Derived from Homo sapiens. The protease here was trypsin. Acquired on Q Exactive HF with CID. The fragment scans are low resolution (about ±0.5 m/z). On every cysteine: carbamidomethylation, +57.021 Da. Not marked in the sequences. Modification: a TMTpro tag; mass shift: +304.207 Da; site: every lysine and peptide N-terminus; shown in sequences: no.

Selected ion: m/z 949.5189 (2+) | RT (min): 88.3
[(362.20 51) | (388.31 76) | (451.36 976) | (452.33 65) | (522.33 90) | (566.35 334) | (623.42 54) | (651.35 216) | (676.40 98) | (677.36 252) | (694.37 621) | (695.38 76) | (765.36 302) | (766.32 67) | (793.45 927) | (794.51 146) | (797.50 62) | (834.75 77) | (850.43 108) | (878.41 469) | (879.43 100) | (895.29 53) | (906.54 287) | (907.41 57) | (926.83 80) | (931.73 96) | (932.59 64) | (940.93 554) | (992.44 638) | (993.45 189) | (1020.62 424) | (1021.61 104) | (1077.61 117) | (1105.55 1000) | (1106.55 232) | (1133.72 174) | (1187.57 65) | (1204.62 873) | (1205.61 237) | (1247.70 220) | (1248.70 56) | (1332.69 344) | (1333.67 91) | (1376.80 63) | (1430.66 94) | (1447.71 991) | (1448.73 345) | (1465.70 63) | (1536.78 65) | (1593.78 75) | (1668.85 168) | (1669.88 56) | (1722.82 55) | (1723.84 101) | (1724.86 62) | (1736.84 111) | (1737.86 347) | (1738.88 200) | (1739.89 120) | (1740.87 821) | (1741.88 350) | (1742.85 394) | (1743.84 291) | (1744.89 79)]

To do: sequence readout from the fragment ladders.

The precursor, m/z 949.5189 with charge state 2+, has neutral mass 1897.023 Da.

For the y series, read from the C-terminus and start from water plus a proton (19.018):
y1 451.36: +432.34 = K(+304.21)
y2 566.35: +114.99 = D
y3 694.37: +128.02 = Q
y4 793.45: +99.08 = V
y5 906.54: +113.09 = L/I
y6 1020.62: +114.08 = N
y7 1133.72: +113.10 = L/I
y8 1247.70: +113.98 = N
y9 1376.80: +129.10 = E
y10 1536.78: +159.98 = C(+57.02)
Final y -> MH+: 361.25 = G with the terminal +304.21

b series (read from the N-terminus; start 1.007, a proton):
b1 362.20: +361.19 = G with the terminal +304.21
b2 522.33: +160.13 = C(+57.02)
b3 651.35: +129.02 = E
b4 765.36: +114.01 = N
b5 878.41: +113.05 = L/I
b6 992.44: +114.03 = N
b7 1105.55: +113.11 = L/I
b8 1204.62: +99.07 = V
b9 1332.69: +128.07 = Q
b10 1447.71: +115.02 = D
Delta mass, final b ion to full peptide (MH+ minus water): 432.31 = K(+304.21)

The match is the peptide GCENLNIVQDK. Its calculated mass is 1897.022 Da. The masses do not tell L from I, so that choice is not read from the ladders.

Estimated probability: 99%
Ion assignments: 1105.55 -> b7 | 1447.71 -> b10 | 451.36 -> y1 | 793.45 -> y4 | 1204.62 -> b8 | 992.44 -> b6 | 694.37 -> y3 | 940.93 -> precursor-H2O++ | 878.41 -> b5 | 1020.62 -> y6 | 1448.73 -> b10 isotope | 1332.69 -> b9 | 566.35 -> y2 | 765.36 -> b4 | 906.54 -> y5 | 677.36 -> y3-NH3 | 1205.61 -> b8 isotope | 1106.55 -> b7 isotope | 1247.70 -> y8 | 651.35 -> b3 | 993.45 -> b6 isotope | 1133.72 -> y7 | 794.51 -> y4 isotope | 1077.61 -> a7 | 850.43 -> a5 | 1021.61 -> y6 isotope | 879.43 -> b5 isotope | 676.40 -> y3-H2O | 1430.66 -> b10-NH3 | 1333.67 -> b9 isotope | 522.33 -> b2 | 695.38 -> y3 isotope | 766.32 -> b4 isotope | 1187.57 -> b8-NH3 | 452.33 -> y1 isotope | 1536.78 -> y10 | 1376.80 -> y9 | 907.41 -> y5 isotope | 1248.70 -> y8 isotope | 623.42 -> a3 | 362.20 -> b1